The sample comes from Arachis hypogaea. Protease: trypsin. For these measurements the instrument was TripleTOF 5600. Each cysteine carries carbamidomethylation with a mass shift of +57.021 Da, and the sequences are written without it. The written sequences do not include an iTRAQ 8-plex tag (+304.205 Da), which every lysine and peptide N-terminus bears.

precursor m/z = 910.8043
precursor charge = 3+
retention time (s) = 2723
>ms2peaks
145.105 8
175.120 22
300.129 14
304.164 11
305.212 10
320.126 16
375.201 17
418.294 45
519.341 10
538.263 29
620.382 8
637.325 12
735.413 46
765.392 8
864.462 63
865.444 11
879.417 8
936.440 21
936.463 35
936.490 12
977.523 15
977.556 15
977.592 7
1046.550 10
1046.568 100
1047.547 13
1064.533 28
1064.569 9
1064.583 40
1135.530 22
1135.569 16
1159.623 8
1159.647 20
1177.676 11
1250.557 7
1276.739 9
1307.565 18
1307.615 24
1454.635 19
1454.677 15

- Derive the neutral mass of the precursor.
  A neutral mass of 2729.391 Da follows from (m/z − 1.00728) × 3.

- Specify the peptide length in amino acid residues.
  22 residues long.

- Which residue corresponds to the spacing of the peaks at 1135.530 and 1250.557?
  The gap is 115.027, which matches aspartate (D), residue mass 115.027.

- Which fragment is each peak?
  175.120 [y1 +R], 304.164 [y2 +E], 375.201 [y3 +A], 538.263 [y4 +Y], 637.325 [y5 +V], 765.392 [y6 +Q], 879.417 [y7 +N], 936.463 [y8 +G], 1064.533 [y9 +Q], 1135.530 [y10 +A], 1250.557 [y11 +D], 1307.615 [y12 +G], 1454.677 [y13 +F], 418.294 [b1 +I], 519.341 [b2 +T], 620.382 [b3 +T], 735.413 [b4 +D], 864.462 [b5 +E], 977.556 [b6 +I], 1064.583 [b7 +S], 1177.676 [b8 +I], 1276.739 [b9 +V], 1046.568 [b7-H2O], 1159.647 [b8-H2O], 300.129 [internal QGN], 320.126 [internal FGD], 305.212 [intact tag]

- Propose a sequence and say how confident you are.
  ITTDEISIVFGDAQGNQVYAER
Confidence in the match: firm
Runners-up: none found